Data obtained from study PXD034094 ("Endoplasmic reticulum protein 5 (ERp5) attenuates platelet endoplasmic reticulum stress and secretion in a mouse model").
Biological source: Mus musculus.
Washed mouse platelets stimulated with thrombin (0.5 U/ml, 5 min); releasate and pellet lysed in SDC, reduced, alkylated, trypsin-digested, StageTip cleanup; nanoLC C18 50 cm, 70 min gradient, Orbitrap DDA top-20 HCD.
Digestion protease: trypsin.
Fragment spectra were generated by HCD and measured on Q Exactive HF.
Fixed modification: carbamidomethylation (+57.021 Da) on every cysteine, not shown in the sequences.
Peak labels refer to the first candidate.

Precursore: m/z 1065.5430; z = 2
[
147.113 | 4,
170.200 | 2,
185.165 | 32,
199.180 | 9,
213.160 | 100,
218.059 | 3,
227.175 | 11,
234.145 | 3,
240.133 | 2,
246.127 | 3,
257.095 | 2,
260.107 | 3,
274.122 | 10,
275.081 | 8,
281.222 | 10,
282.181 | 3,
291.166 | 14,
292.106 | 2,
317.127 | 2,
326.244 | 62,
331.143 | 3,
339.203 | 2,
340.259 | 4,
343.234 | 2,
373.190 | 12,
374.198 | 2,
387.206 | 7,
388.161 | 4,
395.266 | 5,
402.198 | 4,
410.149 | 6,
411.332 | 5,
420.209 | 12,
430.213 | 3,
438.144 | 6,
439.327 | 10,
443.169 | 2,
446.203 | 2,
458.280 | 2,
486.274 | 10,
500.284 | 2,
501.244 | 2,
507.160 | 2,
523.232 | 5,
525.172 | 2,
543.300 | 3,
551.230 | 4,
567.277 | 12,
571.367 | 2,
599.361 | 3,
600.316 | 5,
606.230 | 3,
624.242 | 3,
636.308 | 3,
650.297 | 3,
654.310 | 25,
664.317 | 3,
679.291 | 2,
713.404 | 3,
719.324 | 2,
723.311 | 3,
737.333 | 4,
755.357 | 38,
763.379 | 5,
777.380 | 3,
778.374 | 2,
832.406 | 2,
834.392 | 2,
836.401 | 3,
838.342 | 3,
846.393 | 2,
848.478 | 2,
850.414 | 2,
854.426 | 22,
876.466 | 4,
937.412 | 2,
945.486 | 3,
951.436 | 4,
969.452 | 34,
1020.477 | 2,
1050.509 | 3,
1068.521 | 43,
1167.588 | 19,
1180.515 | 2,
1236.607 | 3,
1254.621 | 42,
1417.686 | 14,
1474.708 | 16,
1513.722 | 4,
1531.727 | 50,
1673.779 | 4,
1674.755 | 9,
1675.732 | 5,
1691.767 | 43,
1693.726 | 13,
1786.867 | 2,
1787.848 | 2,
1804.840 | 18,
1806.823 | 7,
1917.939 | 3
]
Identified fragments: 147.113 y1 +K; 234.145 y2 +S; 291.166 y3 +G; 420.209 y4 +E; 567.277 y5 +F; 654.310 y6 +S; 755.357 y7 +T; 854.426 y8 +V; 969.452 y9 +D; 1068.521 y10 +V; 1167.588 y11 +V; 1254.621 y12 +S; 1417.686 y13 +Y; 1474.708 y14 +G; 1531.727 y15 +G; 1691.767 y16 +C; 1804.840 y17 +L; 1917.939 y18 +I; 213.160 b2 +VL; 326.244 b3 +I; 439.327 b4 +L; 599.361 b5 +C; 713.404 b7 +GG; 876.466 b8 +Y; 402.198 y4-H2O; 951.436 y9-H2O; 1050.509 y10-H2O; 1236.607 y12-H2O; 1513.722 y15-H2O; 945.486 b9-H2O; 185.165 a2; 411.332 a4; 571.367 a5; 199.180 int(LI-CO); 218.059 int(CG); 227.175 int(LI); 246.127 int(LC-CO); 274.122 int(LC); 275.081 int(CGG); 331.143 int(LCG); 340.259 int(LIL); 387.206 int(ILC); 438.144 int(CGGY)
Matches:
- VLILCGGYSVVDVTSFEGSK: high
Mods: only the fixed ones
Calculated mass: 2129.0715 Da
Taxon: Mus musculus
Precursor neutral mass: 2129.071 Da
Order taken from the database: V1-L2